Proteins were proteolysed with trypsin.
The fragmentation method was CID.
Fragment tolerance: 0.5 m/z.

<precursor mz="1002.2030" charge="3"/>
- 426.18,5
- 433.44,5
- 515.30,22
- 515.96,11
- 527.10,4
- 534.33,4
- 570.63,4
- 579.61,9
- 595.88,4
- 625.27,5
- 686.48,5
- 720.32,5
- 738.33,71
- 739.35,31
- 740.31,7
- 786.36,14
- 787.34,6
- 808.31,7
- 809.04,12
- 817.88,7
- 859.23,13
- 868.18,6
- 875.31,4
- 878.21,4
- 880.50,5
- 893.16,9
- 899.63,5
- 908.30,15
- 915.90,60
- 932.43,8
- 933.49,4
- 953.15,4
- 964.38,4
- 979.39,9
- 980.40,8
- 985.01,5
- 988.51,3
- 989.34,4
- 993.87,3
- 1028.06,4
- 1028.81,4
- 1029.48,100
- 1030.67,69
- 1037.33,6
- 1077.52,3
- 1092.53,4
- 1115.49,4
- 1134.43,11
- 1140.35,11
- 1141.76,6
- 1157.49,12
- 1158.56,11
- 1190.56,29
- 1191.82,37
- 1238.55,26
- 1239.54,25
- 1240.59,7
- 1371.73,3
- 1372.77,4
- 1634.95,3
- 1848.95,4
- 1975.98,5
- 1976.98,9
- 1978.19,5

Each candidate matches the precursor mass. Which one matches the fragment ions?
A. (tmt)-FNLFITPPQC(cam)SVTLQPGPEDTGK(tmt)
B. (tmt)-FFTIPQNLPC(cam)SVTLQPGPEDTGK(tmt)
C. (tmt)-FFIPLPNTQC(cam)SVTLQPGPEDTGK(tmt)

(tmt)-FFTIPQNLPC(cam)SVTLQPGPEDTGK(tmt), labeled B. Match counts for b and y ions: 12 for A, 19 for B and 13 for C.

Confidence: near certain, 99%
Annotation:
m/z 515.30: y8 2+
m/z 534.33: y3
m/z 579.61: y9 2+
m/z 625.27: b3
m/z 686.48: y11 2+
m/z 720.32: b4-H2O
m/z 738.33: b4
m/z 739.35: b4 isotope
m/z 808.31: b12-H2O 2+
m/z 817.88: b12 2+
m/z 859.23: y14 2+ or b13-H2O 2+
m/z 875.31: y6
m/z 908.30: y15 2+
m/z 915.90: b14-H2O 2+
m/z 932.43: y7
m/z 933.49: y7 isotope
m/z 964.38: y16 2+
m/z 979.39: b15-H2O 2+
m/z 988.51: b15 2+
m/z 1028.06: b16-H2O 2+
m/z 1029.48: y8
m/z 1030.67: y8 isotope
m/z 1077.52: b7
m/z 1134.43: y19 2+
m/z 1157.49: y9
m/z 1158.56: y9 isotope
m/z 1190.56: b8 or y20 2+
m/z 1371.73: y11
m/z 1975.98: b15